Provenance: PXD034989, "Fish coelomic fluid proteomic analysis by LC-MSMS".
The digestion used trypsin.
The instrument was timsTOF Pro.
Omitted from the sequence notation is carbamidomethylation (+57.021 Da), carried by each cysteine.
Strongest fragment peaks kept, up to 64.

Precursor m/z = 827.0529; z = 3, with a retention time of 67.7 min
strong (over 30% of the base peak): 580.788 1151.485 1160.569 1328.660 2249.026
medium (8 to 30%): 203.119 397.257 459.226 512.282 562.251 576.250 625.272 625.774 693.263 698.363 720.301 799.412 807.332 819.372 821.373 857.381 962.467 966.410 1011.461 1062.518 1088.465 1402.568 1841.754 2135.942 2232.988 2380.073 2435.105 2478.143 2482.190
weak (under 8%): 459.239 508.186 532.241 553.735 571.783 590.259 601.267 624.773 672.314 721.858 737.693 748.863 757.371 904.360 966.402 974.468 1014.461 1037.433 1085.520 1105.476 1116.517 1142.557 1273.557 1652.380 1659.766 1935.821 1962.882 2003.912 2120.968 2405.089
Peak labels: 397.257 [y3 +HLK]; 512.282 [y4 +D]; 698.363 [y5 +W]; 799.412 [y6 +T]; 962.467 [y7 +Y]; 1160.569 [y9 +PT]; 580.788 [y9^2+]; 1328.660 [y11 +PA]; 721.858 [y12^2+ +N]; 757.371 [y13^2+ +A]; 2135.942 [y18]; 2249.026 [y19 +L]; 2380.073 [y20 +M]; 459.226 [b4]; 720.301 [b6 +CT]; 819.372 [b7 +V]; 966.410 [b8 +M(ox)]; 1037.433 [b9 +A]; 1151.485 [b10 +N]; 1142.557 [y9-H2O]; 571.783 [y9-H2O^2+]; 748.863 [y13-NH3^2+]; 2003.912 [y17-NH3]; 1116.517 [y19-NH3^2+]; 203.119 [a2]; 821.373 [prec-NH3^3+]; 508.186 [int CTVM(ox)]
Suggested sequence: VMLDCTVM(ox)ANPAPTYTWDHLK
Confidence in the match: 0.99
Mods: oxidation on M8
Theoretical neutral mass: 2478.1382 Da
Share of listed intensity explained: 59%
Backbone bonds with an ion: 15 of 20
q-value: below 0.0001
Neutral mass: 2478.137 Da
Stretches of unproven order: C5-T6, P11-A12, P13-T14, H19-K21